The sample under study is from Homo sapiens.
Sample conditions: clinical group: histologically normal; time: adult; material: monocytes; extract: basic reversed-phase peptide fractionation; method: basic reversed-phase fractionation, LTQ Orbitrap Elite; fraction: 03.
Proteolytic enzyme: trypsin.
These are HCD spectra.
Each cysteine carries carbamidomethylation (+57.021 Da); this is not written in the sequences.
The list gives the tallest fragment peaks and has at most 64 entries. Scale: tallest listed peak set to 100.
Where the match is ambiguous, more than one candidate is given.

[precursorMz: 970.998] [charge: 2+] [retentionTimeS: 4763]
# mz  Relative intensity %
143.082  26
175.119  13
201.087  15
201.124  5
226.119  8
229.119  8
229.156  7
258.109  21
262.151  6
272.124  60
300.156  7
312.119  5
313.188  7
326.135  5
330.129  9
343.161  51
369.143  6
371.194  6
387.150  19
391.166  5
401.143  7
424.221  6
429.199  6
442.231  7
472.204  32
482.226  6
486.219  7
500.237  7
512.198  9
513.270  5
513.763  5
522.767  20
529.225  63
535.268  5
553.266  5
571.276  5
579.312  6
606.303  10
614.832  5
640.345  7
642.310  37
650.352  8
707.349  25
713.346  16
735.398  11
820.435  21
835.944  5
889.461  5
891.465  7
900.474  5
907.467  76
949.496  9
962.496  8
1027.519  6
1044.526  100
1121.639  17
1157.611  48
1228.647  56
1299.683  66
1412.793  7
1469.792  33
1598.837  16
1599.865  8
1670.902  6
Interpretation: (+43.01)-VEAEGLAALHSLTACLSR (prob. 99%)
Chemical formula: C81H137N25O28S | Calculated monoisotopic mass: 1939.9786 Da | Bond coverage: 16 of 17 | Protein match: MMS19 nucleotide excision repair protein homolog (MMS19, Q96T76) | Taxon: Homo sapiens | Residues the ladder does not order: C15-L16
Annotated peaks:
- y1, 175.12
- y2, 262.15
- y4, 535.27
- y5, 606.30
- y6, 707.35
- y7, 820.44
- y8, 907.47
- y9, 1044.53
- y9++, 522.77
- y10, 1157.61
- y10++, 579.31
- y11, 1228.65
- y11++, 614.83
- y12, 1299.68
- y12++, 650.35
- y14, 1469.79
- y14++, 735.40
- y15, 1598.84
- b1, 143.08
- b2, 272.12
- b3, 343.16
- b4, 472.20
- b5, 529.23
- b6, 642.31
- b7, 713.35
- y8-H2O, 889.46
- y9-H2O++, 513.76
- int(EA), 201.09
- int(SL), 201.12
- int(AEG), 258.11
- int(EGL), 300.16
- int(EAE-H2O), 312.12
- int(GLAA), 313.19
- int(EAE), 330.13
- int(AEGL), 371.19
- int(EAEG), 387.15